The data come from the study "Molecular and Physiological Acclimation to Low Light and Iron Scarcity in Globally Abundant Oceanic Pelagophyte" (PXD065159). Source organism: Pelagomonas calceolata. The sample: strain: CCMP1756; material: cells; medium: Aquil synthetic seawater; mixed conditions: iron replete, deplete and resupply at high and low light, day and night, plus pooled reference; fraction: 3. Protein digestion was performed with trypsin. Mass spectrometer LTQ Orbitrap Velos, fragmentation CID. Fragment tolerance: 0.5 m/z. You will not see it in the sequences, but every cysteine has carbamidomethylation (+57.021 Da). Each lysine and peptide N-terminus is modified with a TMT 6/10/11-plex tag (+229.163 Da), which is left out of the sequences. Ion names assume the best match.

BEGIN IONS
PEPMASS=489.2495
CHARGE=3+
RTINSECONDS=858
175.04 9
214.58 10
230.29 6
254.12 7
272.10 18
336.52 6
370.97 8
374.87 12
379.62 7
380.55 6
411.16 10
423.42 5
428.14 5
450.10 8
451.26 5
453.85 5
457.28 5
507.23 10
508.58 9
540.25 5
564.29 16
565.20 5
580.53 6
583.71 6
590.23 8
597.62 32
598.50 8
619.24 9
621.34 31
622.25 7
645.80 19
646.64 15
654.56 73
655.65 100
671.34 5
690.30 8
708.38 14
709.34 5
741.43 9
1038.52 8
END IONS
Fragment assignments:
- y1, 175.04
- y2, 272.10
- y3, 428.14
- y3++, 214.58
- y6, 671.34
- y7++, 379.62
- y8++, 423.42
- y11++, 508.58
- y12++, 590.23
- b2, 450.10
- b3, 507.23
- b4, 564.29
- b5, 621.34
- b6, 708.38
- b10, 1038.52
- b11++, 597.62
- y3-NH3, 411.16
- y4-NH3, 540.25
- y7-NH3, 741.43
- b6-H2O, 690.30
- b4 isotope, 565.20
- b5 isotope, 622.25
- b6 isotope, 709.34
First choice: GYGGGSSGGERPR, confident, 99%
Modifications: only the fixed ones
Theoretical neutral mass: 1464.7272 Da
Mass error: -0.4 ppm
Bonds covered: 10 of 12
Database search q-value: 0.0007
Protein's organism: Pelagomonas calceolata
Measured neutral mass: 1464.727 Da
Order taken from the database: G8-E10